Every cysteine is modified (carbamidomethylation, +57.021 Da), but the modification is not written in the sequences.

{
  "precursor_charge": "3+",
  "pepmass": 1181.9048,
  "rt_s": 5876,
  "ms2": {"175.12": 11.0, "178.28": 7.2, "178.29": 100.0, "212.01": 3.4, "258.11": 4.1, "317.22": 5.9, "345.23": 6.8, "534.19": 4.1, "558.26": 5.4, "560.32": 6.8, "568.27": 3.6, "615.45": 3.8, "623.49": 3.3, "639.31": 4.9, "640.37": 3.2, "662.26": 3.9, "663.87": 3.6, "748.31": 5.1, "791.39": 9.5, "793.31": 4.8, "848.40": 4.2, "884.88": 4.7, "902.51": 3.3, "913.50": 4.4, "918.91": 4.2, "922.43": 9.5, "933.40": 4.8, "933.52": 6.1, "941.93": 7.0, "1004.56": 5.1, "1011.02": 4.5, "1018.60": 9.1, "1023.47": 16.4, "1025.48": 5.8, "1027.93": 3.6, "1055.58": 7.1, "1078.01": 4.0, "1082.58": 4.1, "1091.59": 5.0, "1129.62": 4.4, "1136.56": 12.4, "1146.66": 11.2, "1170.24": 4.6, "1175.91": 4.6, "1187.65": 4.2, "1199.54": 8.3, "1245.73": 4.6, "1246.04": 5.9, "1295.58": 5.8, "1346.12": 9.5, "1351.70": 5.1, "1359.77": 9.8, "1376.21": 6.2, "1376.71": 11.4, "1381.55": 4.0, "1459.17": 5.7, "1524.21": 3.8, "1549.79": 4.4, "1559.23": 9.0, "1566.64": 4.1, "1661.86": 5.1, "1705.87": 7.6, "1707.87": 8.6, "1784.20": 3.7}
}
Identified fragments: y3 = 317.22, b7 = 662.26, b8 = 793.31, y10 = 1018.60, y11-NH3 = 1129.62, y11 = 1146.66, parent-H2O(3+) = 1175.91, y12 = 1245.73, y13 = 1359.77, y26(2+) = 1376.21, y26(2+) isotope = 1376.71, b16 = 1566.64
Interpretation: SSATAEDMPDASFAGQQETFLNVQGFDAVLVAVK
Confidence: 0.90
Elemental formula: C155H239N39O54S
Monoisotopic mass: 3542.6875 Da
Mass error: +1.4 ppm
Bond coverage: 8 of 33
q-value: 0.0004
Organism: Escherichia coli
Order not shown by the fragments: S1-D7, P9-Q16, Q17-L21, G25-V31, A32-K34

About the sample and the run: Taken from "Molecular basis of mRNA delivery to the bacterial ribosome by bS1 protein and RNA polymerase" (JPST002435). Organism of origin: Escherichia coli. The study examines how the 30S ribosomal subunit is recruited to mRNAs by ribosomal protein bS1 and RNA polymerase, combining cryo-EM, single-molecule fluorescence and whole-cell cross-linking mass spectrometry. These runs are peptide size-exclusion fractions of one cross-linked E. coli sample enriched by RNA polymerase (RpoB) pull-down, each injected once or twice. Recorded for this sample: fraction: peptide SEC fraction 6. Proteolysis was carried out with trypsin. Spectra were acquired by HCD fragmentation; the instrument was Orbitrap Fusion Lumos.